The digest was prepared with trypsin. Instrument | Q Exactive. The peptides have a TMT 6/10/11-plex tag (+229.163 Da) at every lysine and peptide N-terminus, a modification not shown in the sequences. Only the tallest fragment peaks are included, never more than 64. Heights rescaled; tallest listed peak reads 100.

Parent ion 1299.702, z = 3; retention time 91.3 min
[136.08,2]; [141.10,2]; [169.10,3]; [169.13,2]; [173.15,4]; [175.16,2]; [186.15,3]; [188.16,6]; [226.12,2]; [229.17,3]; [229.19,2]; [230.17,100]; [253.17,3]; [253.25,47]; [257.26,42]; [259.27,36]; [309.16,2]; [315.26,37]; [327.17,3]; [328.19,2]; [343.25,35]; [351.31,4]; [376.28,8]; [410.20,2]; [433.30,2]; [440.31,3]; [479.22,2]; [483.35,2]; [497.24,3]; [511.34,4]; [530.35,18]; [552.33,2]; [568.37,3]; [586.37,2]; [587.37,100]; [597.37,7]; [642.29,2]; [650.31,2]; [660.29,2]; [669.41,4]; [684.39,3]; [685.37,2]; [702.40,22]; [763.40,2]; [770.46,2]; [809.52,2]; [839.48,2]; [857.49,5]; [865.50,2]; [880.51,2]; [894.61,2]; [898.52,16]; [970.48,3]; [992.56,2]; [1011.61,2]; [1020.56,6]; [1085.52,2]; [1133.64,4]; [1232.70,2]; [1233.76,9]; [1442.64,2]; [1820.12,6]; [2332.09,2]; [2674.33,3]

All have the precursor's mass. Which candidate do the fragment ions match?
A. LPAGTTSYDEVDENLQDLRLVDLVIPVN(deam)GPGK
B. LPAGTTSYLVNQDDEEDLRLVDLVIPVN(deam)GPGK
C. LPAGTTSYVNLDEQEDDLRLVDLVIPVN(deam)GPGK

B, namely LPAGTTSYLVNQDDEEDLRLVDLVIPVN(deam)GPGK. Ion matches (b and y): 17 for A, 19 for B and 17 for C.

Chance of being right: 99%
Peak labels:
| m/z | ion |
|---|---|
| 376.28 | y_1 |
| 433.30 | y_2 |
| 530.35 | y_3 |
| 587.37 | y_4 |
| 702.40 | y_5 |
| 898.52 | y_7 |
| 1011.61 | y_8 |
| 1820.12 | y_15 |
| 343.25 | b_1 |
| 440.31 | b_2 |
| 511.34 | b_3 |
| 568.37 | b_4 |
| 669.41 | b_5 |
| 770.46 | b_6 |
| 857.49 | b_7 |
| 1020.56 | b_8 |
| 1133.64 | b_9 |
| 1232.70 | b_10 |
| 2674.33 | b_22 |
| 685.37 | y_5-17 |
| 839.48 | b_7-18 |
| 315.26 | a_1 |
| 483.35 | a_3 |
| 992.56 | a_8 |
| 141.10 | int PA-28 |
| 169.10 | int PA |
| 226.12 | int PAG |
| 327.17 | int PAGT |
| 328.19 | int LVD |
| 136.08 | immonium Y |
| 230.17 | whole tag |